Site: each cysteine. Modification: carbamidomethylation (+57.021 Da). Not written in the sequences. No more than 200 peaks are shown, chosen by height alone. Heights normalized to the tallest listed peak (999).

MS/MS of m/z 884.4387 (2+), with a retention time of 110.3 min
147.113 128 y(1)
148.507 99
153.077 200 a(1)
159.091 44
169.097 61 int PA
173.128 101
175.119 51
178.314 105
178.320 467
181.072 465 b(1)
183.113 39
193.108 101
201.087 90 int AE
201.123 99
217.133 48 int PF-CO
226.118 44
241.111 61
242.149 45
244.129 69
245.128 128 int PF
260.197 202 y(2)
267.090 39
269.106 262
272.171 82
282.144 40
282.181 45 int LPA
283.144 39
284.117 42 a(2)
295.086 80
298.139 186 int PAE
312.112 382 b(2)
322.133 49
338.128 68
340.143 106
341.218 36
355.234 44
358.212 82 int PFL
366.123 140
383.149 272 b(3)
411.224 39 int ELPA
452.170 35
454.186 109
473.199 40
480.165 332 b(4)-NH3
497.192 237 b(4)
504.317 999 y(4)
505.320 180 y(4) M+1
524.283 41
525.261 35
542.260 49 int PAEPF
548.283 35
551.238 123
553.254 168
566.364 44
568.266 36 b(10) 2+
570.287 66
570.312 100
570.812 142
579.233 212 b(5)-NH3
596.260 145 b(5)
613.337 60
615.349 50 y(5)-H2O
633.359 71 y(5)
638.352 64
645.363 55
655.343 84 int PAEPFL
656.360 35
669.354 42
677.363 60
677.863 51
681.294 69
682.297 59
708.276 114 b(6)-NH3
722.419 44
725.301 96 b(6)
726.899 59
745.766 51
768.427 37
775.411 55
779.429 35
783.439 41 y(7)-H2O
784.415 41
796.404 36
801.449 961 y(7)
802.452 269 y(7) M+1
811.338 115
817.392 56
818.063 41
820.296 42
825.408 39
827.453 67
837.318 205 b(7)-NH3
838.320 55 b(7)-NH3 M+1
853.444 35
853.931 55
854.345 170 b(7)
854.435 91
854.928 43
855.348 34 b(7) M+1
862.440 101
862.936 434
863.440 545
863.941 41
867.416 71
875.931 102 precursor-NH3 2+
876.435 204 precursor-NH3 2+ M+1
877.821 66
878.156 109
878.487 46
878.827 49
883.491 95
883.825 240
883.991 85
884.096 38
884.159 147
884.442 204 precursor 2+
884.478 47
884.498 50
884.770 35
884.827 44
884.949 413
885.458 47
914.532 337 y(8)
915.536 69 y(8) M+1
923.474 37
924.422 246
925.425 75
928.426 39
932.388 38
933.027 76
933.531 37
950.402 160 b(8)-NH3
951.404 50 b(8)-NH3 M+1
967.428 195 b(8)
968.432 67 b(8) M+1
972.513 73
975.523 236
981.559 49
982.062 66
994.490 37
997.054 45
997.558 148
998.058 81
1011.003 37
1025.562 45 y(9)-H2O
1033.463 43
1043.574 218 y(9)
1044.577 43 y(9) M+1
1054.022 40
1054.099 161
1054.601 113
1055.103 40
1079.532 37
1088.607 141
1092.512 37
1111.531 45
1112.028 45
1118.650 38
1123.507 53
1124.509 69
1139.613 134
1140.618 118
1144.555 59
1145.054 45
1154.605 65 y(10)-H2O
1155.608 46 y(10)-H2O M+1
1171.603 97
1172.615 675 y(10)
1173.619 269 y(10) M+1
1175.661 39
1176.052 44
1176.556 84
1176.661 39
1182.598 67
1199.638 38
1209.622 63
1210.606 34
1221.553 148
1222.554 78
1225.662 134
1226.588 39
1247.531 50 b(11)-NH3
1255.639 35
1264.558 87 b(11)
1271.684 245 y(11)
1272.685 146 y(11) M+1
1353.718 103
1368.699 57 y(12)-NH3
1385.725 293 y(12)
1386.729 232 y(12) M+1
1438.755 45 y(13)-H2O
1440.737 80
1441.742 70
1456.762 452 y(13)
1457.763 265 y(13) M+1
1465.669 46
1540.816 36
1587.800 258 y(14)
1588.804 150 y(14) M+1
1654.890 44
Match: [Carbamyl]-HMANVEELPAEPFLK
Probability: 90%
Other contenders: none found
Mods: carbamylation on the N-terminus; Mass error: -1.9 ppm; Explained intensity: 51%; Neutral mass: 1766.863 Da; Order not shown by the fragments: P9-A10, P12-F13

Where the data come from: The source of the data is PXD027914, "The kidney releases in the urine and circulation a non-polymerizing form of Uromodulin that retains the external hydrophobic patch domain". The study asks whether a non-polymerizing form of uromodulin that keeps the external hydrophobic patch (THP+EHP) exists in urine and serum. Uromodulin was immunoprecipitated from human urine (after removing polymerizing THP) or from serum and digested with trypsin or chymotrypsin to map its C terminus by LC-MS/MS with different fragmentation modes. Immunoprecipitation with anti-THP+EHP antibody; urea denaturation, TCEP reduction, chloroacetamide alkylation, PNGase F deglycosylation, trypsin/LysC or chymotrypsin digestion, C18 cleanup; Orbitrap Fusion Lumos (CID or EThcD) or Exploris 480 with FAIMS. Sample details: organism: Homo sapiens; method: Orbitrap Fusion Lumos, trypsin digest, EThcD. The protease here was trypsin. Fragmentation was done with HCD.